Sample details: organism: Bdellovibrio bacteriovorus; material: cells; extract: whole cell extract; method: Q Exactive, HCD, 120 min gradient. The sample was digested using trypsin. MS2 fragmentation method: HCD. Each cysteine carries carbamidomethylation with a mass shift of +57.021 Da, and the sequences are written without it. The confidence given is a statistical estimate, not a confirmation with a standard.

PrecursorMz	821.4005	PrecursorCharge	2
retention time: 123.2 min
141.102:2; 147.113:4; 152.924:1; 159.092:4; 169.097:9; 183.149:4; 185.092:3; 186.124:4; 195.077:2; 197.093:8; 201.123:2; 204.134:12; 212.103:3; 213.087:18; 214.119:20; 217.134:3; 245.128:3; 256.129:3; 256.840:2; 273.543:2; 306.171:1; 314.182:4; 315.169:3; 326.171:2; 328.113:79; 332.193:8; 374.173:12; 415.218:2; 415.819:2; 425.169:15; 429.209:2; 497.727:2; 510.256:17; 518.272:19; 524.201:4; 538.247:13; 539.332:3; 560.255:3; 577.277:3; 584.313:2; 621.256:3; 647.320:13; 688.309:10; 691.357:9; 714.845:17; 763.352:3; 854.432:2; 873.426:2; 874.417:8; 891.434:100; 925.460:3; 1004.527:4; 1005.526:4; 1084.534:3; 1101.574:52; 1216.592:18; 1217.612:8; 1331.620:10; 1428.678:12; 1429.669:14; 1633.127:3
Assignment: VNPDDPLPFEWQGK (confident, 99%)
Modifications: none | Precursor error: +1.8 ppm | Share of listed intensity explained: 85% | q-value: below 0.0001 | From protein: FecR protein domain-containing protein (B9G79_07185, A0A1Z3N7B9) | Location: 224-237 | Taxon: Bdellovibrio bacteriovorus | Measured neutral mass: 1640.786 Da | Order not shown by the fragments: V1-N2, P8-F9
What each peak is: y1 +K (147.11), y2 +G (204.13), y3 +Q (332.19), y4 +W (518.27), y5 +E (647.32), y7 +PF (891.43), y8 +L (1004.53), y9 +P (1101.57), y10 +D (1216.59), y11 +D (1331.62), y12 +P (1428.68), y12++ (714.85), b2 +VN (214.12), y3-H2O (314.18), y3-NH3 (315.17), y7-H2O (873.43), y7-NH3 (874.42), y9-NH3 (1084.53), y13-NH3++ (763.35), b2-NH3 (197.09), b5-NH3 (524.20), b6-NH3 (621.26), a2 (186.12), PD-CO internal (185.09), NP internal (212.10), PD internal (213.09), PF-CO internal (217.13), PF internal (245.13), DPL internal (326.17), PDD internal (328.11), PFE internal (374.17), PDDP internal (425.17), PDDPL internal (538.25), PFEWQ internal (688.31), Imm-W (159.09), y8 13C (1005.53), y12 13C (1429.67)